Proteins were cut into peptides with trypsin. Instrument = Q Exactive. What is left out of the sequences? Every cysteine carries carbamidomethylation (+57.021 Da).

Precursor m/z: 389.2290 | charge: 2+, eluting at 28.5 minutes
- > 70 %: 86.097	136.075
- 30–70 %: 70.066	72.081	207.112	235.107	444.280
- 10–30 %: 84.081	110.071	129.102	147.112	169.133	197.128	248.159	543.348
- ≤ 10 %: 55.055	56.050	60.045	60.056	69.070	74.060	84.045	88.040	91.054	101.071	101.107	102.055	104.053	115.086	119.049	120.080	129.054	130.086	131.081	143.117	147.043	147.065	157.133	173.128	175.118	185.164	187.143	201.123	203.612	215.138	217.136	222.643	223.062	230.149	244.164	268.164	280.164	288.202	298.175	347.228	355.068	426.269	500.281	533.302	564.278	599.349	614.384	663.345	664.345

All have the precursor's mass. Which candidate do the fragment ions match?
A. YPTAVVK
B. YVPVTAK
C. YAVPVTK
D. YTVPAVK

C; YAVPVTK. Count of matched b and y ions: 2 for A, 2 for B, 8 for C and 2 for D.

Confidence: 0.99
Annotated peaks: 70.066 is P immonium, 72.081 is V immonium, 74.060 is T immonium, 84.081 is K-NH3 immonium, 101.107 is K immonium, 129.102 is y1-H2O, 130.086 is y1-NH3, 136.075 is Y immonium, 147.112 is y1, 169.133 is internal VP-CO, 173.128 is internal VT-CO, 197.128 is internal VP, 201.123 is internal VT, 207.112 is a2, 222.643 is y4 2+, 230.149 is y2-H2O, 235.107 is b2, 248.159 is y2, 268.164 is internal AVP, 280.164 is internal PVT-H2O, 298.175 is internal PVT, 347.228 is y3, 426.269 is y4-H2O, 444.280 is y4, 543.348 is y5, 614.384 is y6